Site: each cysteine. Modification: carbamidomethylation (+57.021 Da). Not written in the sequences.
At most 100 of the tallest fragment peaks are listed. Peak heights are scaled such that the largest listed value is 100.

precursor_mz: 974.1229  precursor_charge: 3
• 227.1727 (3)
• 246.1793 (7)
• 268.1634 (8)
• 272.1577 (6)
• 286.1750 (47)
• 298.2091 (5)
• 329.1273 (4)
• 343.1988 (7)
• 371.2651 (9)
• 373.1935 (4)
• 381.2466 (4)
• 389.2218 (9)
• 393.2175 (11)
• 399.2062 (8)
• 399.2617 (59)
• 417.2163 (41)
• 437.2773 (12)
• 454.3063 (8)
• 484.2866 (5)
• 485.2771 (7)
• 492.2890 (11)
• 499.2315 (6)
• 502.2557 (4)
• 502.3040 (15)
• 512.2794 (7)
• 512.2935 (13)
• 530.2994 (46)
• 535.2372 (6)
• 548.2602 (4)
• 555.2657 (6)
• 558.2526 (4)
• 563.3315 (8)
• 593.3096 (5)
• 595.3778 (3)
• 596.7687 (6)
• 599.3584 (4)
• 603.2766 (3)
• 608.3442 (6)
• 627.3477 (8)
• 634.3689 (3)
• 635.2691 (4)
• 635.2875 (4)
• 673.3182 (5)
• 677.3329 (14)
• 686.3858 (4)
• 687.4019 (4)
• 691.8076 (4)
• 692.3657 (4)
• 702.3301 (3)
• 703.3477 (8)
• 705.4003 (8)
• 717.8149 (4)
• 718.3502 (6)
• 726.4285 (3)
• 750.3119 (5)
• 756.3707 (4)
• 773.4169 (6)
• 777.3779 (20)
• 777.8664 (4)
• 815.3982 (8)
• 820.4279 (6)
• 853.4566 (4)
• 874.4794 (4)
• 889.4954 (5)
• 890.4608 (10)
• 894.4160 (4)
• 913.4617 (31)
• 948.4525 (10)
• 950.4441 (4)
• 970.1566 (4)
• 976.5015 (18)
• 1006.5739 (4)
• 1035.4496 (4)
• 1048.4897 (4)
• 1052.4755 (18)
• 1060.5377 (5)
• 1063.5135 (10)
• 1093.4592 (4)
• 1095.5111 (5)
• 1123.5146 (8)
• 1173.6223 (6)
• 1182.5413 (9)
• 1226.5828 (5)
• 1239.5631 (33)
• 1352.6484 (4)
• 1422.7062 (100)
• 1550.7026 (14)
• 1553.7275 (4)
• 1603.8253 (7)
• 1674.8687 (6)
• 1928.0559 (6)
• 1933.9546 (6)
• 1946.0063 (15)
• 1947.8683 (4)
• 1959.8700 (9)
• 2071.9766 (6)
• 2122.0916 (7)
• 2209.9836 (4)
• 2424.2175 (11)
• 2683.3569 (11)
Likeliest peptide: FMTTATDANVACVSVLGSFDDCQAIVK (90%)
Modifications: only the fixed ones
Molecular formula: C124H198N32O43S3
Mass error: +0.5 ppm
Explained intensity: 18%
From protein: Threonine synthase (CCNA_03510, A0A0H3CCG0)
Protein positions: 176-202
Species: Caulobacter vibrioides
Neutral mass: 2919.347 Da
Residues the ladder does not order: F1-V10, C12-V15, D21-I25, V26-K27
Annotation: y2+ (246.1793); y7++ (417.2163); y9++ (548.2602); b6-H2O+ (635.2875); b7-H2O+ (750.3119); y7-H2O+ (815.3982); y8+ (948.4525); b10-NH3+ (1035.4496); b10+ (1052.4755); y9+ (1095.5111); b11+ (1123.5146); y10+ (1182.5413); y11+ (1239.5631); y12+ (1352.6484); b15-H2O+ (1550.7026)

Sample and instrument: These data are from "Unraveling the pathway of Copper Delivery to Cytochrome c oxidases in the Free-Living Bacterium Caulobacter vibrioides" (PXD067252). Taxonomy: Caulobacter vibrioides NA1000. Sample details: strain: NA1000; material: whole cells. The digesting enzyme was trypsin. Mass spectrometer: timsTOF Pro.